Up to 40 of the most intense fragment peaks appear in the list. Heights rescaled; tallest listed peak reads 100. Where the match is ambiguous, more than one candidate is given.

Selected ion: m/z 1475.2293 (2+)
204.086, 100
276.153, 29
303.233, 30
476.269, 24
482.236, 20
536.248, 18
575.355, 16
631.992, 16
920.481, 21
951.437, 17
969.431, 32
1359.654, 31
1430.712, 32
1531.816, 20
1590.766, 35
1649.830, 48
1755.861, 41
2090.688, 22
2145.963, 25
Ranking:
  [Carbamidomethyl]-AQGPAASAEEPKPVEAPAANSDQTVTVKE 35%
  something else 65%
Peak annotations:
276.15	y_2+
476.27	y_4+
482.24	b_5+
536.25	b_6-NH3+
969.43	b_10+
1359.65	y_13+
1430.71	y_14+
1590.77	b_16+
1755.86	y_17+
2145.96	b_22+

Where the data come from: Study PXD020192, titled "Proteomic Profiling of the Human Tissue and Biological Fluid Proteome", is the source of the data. The biological material was derived from Homo sapiens. Sample conditions: material: frontal cortex; clinical group: normal. Proteins were cut into peptides with trypsin. Spectra were acquired by HCD fragmentation; the instrument was Q Exactive HF.